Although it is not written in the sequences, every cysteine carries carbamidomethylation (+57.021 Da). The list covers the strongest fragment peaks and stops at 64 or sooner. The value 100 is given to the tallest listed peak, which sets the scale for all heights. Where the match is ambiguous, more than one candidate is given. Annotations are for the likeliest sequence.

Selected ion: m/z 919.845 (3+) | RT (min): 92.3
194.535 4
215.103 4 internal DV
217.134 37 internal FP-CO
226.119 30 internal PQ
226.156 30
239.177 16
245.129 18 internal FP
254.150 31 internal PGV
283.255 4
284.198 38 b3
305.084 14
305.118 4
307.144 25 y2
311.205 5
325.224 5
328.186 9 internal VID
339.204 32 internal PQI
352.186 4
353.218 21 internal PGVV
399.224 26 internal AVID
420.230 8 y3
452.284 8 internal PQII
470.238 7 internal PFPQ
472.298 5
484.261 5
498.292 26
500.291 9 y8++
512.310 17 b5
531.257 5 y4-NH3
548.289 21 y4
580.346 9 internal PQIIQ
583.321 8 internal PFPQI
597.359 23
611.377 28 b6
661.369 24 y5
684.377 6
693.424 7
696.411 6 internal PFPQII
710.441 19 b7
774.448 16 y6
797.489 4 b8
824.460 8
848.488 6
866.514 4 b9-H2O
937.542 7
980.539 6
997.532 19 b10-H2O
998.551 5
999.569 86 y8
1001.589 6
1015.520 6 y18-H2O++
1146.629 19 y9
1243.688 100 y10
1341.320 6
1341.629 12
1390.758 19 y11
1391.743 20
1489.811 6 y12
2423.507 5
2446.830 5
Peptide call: LAVIDVVSSMPGVVFPFPQIIQICK (confidence 0.99)
PTMs: only the fixed ones; Calculated monoisotopic mass: 2756.5009 Da; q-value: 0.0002; Protein's organism: Sordaria macrospora; Observed mass: 2756.513 Da; Order taken from the database: L1-V3, I4-D5, S9-V13, P18-Q19, C24-K25

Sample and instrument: Material from Sordaria macrospora was analysed. Sample details: genotype: wild type; medium: SWG medium. The peptides come from proteins digested with trypsin. Fragment spectra were generated by HCD and measured on Q Exactive HF.